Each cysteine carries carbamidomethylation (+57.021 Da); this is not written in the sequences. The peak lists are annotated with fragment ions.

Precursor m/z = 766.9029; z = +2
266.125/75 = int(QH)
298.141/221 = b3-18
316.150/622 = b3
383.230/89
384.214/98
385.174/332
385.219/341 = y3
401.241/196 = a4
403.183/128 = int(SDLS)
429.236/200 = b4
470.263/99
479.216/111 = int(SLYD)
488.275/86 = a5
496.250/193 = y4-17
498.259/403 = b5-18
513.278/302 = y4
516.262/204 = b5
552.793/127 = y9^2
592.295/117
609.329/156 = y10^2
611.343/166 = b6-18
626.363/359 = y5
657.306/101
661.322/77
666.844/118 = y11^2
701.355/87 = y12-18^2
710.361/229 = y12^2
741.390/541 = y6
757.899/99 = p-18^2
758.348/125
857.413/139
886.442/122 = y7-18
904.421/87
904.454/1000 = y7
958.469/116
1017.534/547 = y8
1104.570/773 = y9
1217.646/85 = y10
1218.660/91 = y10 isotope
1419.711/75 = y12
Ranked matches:
1) ISDLSLYDIQHTK (0.99)
PTMs: none; Chemical formula: C68H109N17O23; Monoisotopic mass: 1531.7882 Da; Mass error: +2.0 ppm; Intensity explained: 85%; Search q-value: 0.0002; Termini: one end was not made by the enzyme; Stretches of unproven order: H11-K13

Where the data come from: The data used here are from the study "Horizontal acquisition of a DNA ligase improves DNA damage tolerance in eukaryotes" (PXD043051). Material from Adineta vaga was analysed. The sample: material: whole animal soluble protein extract. The proteins were cleaved with trypsin. Spectra from timsTOF Pro.